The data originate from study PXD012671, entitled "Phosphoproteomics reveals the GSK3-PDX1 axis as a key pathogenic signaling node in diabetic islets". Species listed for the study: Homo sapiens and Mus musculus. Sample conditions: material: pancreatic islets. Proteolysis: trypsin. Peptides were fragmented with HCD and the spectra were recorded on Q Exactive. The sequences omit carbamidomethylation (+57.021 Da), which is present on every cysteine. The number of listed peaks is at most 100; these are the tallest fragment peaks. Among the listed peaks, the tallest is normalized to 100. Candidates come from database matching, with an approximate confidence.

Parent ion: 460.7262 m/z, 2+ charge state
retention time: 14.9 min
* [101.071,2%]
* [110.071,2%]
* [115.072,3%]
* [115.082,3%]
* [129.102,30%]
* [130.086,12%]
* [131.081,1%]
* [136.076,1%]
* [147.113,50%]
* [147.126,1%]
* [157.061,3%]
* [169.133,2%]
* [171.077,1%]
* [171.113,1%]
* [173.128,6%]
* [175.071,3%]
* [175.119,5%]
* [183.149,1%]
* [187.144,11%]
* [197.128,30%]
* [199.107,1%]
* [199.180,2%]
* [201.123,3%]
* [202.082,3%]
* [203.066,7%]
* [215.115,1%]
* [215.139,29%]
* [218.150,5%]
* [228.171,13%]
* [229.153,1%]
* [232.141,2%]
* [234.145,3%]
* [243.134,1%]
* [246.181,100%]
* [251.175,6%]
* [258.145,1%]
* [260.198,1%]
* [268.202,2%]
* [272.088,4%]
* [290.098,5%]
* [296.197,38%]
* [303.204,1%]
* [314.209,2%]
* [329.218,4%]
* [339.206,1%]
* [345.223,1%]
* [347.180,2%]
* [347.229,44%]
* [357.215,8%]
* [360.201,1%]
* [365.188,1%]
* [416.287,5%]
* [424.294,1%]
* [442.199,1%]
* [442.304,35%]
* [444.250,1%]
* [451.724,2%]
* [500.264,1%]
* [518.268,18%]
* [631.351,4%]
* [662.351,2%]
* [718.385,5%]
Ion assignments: y1 at 175.119 | y2 at 232.141 | y3 at 360.201 | y5 at 518.268 | y6 at 631.351 | y7 at 718.385 | b2 at 203.066 | b3 at 290.098 | y2-NH3 at 215.115 | b3-H2O at 272.088 | a2 at 175.071 | precursor-H2O 2+ at 451.724 | immonium Q at 101.071
Possible sequences:
#1 SDSLGTQGR - 0.90
Precursor error: +2.1 ppm | Observed mass: 919.438 Da | Residues the ladder does not order: S1-D2, G5-T6